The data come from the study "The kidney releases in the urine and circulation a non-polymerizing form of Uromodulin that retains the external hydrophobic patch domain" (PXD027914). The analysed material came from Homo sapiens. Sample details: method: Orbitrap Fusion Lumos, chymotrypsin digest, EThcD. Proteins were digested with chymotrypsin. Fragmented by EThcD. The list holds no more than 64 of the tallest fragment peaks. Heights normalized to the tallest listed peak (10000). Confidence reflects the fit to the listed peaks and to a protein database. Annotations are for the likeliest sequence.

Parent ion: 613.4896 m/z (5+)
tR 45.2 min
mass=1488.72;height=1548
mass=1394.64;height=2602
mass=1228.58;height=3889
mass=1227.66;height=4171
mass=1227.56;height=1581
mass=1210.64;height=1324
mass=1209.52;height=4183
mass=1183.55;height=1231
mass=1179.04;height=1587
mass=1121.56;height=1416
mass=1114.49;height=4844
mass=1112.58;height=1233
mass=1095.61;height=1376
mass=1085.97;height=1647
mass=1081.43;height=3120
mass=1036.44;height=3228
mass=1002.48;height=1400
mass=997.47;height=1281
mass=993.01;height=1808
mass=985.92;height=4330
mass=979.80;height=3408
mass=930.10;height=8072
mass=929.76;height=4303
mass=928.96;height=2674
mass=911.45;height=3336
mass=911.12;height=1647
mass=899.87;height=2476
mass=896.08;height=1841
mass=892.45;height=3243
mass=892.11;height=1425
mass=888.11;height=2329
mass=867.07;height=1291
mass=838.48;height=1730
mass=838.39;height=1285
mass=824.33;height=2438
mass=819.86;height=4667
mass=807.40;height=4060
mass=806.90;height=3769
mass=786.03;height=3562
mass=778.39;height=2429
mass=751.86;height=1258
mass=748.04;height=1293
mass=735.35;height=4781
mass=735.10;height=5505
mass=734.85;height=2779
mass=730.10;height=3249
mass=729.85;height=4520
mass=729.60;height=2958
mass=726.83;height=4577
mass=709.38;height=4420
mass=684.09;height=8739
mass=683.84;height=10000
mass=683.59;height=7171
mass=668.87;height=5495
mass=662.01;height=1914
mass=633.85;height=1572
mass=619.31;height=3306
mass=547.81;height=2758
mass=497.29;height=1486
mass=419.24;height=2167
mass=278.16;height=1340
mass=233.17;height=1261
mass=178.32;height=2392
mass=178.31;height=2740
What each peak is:
  278.16 z2
  709.38 z6
  419.24 z7++
  497.29 z9++
  547.81 z10++
  633.85 z12++
  778.39 z14++
  806.90 z15++
  619.31 z18+++
  662.01 z19+++
  824.33 c6
  1081.43 c9
  1209.52 c10
  726.83 c13++
  819.86 c15++
  899.87 c16++
  985.92 c18++
  1036.44 c19++
  1085.97 c20++
  1114.49 c21++
  786.03 c22+++
  867.07 c24+++
  896.08 c25+++
  929.76 c26+++
  838.48 z7+H
  1095.61 z10+H
  807.40 z15++ isotope
  930.10 c26+++ isotope
Assignment: [Gln->pyro-Glu]-QDC[Carbamidomethyl]EYKDAAKAATGEC[Carbamidomethyl]TATVGKRSSTKF
Conf.: confident
Could also be: none
Molecular formula: C127H203N37O47S2
Precursor mass error: +1.4 ppm
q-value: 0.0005
Protein match: Kininogen-1 (KNG1, P01042)
Protein's organism: Homo sapiens